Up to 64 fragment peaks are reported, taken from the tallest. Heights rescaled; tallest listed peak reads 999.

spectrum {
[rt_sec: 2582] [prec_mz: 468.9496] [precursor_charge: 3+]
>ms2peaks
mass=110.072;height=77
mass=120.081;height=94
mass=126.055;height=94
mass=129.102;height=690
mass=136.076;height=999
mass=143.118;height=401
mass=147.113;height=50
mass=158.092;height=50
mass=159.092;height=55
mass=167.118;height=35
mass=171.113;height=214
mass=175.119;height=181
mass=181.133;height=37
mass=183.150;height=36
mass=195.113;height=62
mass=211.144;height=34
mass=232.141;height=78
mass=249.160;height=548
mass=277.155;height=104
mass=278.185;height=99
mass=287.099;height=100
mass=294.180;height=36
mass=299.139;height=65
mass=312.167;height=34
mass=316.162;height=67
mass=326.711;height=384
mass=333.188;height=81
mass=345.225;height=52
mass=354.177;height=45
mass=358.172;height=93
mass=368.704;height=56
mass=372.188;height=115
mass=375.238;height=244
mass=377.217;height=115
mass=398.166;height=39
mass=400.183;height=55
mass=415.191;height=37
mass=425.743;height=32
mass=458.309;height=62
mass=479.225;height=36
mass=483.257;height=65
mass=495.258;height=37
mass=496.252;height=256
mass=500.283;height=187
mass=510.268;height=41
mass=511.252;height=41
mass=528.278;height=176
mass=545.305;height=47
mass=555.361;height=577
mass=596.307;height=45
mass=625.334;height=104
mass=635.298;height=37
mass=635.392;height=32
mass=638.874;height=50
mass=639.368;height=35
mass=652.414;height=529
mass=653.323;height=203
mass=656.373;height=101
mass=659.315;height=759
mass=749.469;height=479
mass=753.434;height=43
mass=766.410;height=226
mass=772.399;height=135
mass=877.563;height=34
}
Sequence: KGGDGIKPPPIIGR
How sure: very strong
Lower-ranked matches: none in contention
Mods: none
Chemical formula: C63H109N19O17
Monoisotopic mass: 1403.8249 Da
Precursor error: +1.5 ppm
Matched intensity: 39%
Bonds covered: 11 of 13
Protein: Obg-like ATPase 1 (OLA1, Q9NTK5)
Position in protein: 5-18
Species: Homo sapiens
Neutral mass: 1403.827 Da
Order taken from the database: G2-D4
Peaks accounted for: 175.119 y1; 232.141 y2; 345.225 y3; 458.309 y4; 555.361 y5; 278.185 y5++; 652.414 y6; 326.711 y6++; 749.469 y7; 375.238 y7++; 877.563 y8; 638.874 y13++; 358.172 b4; 415.191 b5; 528.278 b6; 656.373 b7; 753.434 b8; 377.217 b8++; 425.743 b9++; 158.092 y1-NH3; 635.392 y6-NH3; 398.166 b5-NH3; 510.268 b6-H2O; 511.252 b6-NH3; 368.704 b8-NH3++; 500.283 a6; 287.099 int. GGDG
Likely interfering peptide: YLYYTGR (2+), giving 277.155 b2; 333.188 y3; 496.252 y4; 659.315 y5; 772.399 y6

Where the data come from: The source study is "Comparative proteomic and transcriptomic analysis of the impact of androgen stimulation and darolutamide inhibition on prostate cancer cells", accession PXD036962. The sample is from Homo sapiens. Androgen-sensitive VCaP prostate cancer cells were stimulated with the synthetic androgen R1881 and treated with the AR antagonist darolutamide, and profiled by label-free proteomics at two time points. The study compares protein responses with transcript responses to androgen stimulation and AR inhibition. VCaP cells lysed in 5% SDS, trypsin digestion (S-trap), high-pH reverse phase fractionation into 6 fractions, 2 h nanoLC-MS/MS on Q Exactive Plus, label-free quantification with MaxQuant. The sample: strain: VCaP; material: prostate cancer cell line. Digested with trypsin. Spectra from Q Exactive Plus, fragmentation method HCD.